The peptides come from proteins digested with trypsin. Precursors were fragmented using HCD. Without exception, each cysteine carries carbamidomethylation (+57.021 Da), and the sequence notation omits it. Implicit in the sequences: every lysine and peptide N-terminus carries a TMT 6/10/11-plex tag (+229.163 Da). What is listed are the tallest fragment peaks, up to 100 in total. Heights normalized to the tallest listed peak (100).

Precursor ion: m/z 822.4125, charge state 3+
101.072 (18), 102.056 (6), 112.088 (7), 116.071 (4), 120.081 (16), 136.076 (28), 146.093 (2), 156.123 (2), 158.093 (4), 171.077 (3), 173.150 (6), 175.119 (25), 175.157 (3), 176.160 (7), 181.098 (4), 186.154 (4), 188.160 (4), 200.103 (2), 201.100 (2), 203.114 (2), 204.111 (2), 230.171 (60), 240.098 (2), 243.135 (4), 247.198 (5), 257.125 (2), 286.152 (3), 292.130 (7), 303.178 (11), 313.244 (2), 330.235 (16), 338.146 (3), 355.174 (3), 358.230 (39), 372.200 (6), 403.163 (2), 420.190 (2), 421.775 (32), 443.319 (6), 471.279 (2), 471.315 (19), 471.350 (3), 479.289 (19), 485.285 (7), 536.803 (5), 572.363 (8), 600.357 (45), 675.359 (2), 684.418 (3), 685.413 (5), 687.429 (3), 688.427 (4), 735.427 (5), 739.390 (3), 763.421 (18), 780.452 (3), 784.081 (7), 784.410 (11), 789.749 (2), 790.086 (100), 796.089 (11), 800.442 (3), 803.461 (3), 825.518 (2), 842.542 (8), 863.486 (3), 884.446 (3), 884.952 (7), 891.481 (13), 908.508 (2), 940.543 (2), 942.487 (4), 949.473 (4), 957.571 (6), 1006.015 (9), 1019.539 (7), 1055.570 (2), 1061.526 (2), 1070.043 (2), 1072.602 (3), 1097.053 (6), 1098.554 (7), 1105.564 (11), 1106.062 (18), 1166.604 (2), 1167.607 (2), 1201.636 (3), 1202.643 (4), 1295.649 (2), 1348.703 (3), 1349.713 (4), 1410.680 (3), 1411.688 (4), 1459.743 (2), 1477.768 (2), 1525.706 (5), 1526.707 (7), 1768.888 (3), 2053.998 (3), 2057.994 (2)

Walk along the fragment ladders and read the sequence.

The uncharged mass of the precursor at m/z 822.4125 (3+) is 2464.216 Da.

We read the b series from the N-terminus, starting from a proton (1.007):
b1 358.230: +357.223 = Q with the terminal +229.16
b2 471.315: +113.085 = L/I
b3 600.357: +129.042 = E
b4 763.421: +163.064 = Y
b5 891.481: +128.060 = Q
b6 1019.539: +128.058 = Q
b7 1166.604: +147.065 = F
b8 1295.649: +129.045 = E
b9 1410.680: +115.031 = D
b10 1525.706: +115.026 = D
Between the last b ion and the whole peptide (MH+ - H2O): 921.51 = a gap, not read here

These steps get as far as QLEYQQFEDD[gap 921.51], leaving the gaps open. Each L may be isoleucine.

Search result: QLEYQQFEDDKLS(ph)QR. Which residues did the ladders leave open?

- K(tmt)LS(ph)QR: calculated 921.500, observed 921.51
Peptide mass: 2464.204 Da (calculated).

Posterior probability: 99%
Fragment ions:
101.072,immonium Q
102.056,immonium E
112.088,immonium R-NH3
120.081,immonium F
136.076,immonium Y
158.093,y1-NH3
175.119,y1
230.171,cleaved tag
243.135,internal-LE
257.125,internal-QQ
286.152,y2-NH3
292.130,internal-YQ
303.178,y2
330.235,a1
358.230,b1
372.200,y3-H3PO4
420.190,internal-YQQ
421.775,y5-H3PO4(2+)
443.319,a2
471.315,b2
471.350,internal-KL
479.289,y6-H3PO4(2+)
485.285,y4-H3PO4
536.803,y7-H3PO4(2+)
572.363,a3
600.357,b3
735.427,a4
763.421,b4
789.749,precursor-H3PO4(3+)
842.542,y5-H3PO4
863.486,a5
884.446,y12-H3PO4(2+)
891.481,b5
957.571,y6-H3PO4
1019.539,b6
1072.602,y7-H3PO4
1166.604,b7
1167.607,b7 iso1
1201.636,y8-H3PO4
1202.643,y8-H3PO4 iso1
1295.649,b8
1348.703,y9-H3PO4
1349.713,y9-H3PO4 iso1
1410.680,b9
1411.688,b9 iso1
1525.706,b10
1526.707,b10 iso1